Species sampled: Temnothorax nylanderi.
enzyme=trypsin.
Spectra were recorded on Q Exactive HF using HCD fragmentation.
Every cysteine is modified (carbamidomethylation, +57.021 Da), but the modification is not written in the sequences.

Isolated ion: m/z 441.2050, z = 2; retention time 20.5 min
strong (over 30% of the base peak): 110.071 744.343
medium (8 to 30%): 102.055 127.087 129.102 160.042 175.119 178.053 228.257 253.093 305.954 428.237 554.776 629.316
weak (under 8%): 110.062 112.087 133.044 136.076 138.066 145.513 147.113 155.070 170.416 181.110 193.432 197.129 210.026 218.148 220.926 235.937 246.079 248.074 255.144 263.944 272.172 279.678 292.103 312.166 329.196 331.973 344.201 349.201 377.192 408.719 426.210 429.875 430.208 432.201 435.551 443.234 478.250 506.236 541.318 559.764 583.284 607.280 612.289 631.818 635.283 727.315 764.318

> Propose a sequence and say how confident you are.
{"HDWNGPR": "99%"}

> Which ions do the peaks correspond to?
| m/z | ion |
|---|---|
| 110.071 | imm(H) |
| 744.343 | y6+ |
| 629.316 | y5+ |
| 253.093 | b2+ |
| 175.119 | y1+ |
| 112.087 | imm(R-NH3) |
| 443.234 | y4+ |
| 312.166 | y3-NH3+ |
| 432.201 | parent-H2O++ |
| 255.144 | y2-NH3+ |
| 329.196 | y3+ |
| 426.210 | y4-NH3+ |
| 272.172 | y2+ |
| 727.315 | y6-NH3+ |
| 612.289 | y5-NH3+ |

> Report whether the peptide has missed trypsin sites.
None present.

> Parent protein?
Calponin (LOC112461651, A0A6J1QJX5, Temnothorax curvispinosus), residues 117 to 123; it is shared, with other genes numbering 1.

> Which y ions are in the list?
y1, y2, y3, y4, y5 and y6.

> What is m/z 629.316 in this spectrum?
You are looking at y5+ at m/z 629.316, which corresponds to the last 5 residues (WNGPR), charge 1+.